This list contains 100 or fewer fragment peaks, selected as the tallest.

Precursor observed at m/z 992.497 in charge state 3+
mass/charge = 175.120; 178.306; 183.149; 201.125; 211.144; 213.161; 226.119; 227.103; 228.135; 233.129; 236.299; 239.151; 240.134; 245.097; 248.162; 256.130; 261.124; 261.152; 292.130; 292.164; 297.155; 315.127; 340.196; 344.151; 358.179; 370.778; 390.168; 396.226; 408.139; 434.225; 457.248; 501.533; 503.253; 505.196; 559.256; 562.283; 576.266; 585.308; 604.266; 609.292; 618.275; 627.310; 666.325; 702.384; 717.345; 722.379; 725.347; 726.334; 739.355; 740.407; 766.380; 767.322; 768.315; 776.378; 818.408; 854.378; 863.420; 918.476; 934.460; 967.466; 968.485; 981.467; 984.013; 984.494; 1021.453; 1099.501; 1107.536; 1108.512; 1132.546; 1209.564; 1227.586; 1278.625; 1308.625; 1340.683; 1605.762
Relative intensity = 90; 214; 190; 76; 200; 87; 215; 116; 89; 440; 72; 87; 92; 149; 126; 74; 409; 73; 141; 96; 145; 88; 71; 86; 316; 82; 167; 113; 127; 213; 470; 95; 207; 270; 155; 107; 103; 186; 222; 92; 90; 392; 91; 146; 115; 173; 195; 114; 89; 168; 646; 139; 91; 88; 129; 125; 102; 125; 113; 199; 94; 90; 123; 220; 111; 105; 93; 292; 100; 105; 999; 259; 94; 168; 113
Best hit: IPYEN(+0.98)VYKPGTDQ(+0.98)KLPYIEYQGETK
Match confidence: 60%
Other possibilities: IPYEN(+0.98)VYKPGTDQKLPYIEYQGETK via the M+1 peak [35%]
Neutral mass: 2974.469 Da
Ion assignments, assuming the first: 248.162 (y2), 434.225 (y4), 562.283 (y5), 725.347 (y6), 854.378 (y7), 967.466 (y8), 1227.586 (y10), 1340.683 (y11), 984.494 (y17²⁺), 211.144 (b2), 503.253 (b4), 618.275 (b5), 717.345 (b6), 818.408 (b14²⁺), 1209.564 (y10-H2O), 183.149 (a2), 256.130 (int. PGT), 390.168 (int. PYE), 408.139 (int. YEN(+0.98)), 505.196 (int. PYEN(+0.98)), 604.266 (int. PYEN(+0.98)V), 767.322 (int. PYEN(+0.98)VY)

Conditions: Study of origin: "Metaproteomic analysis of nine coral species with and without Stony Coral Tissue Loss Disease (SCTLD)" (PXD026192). Digestion protease: trypsin. Recorded on Orbitrap Fusion Lumos.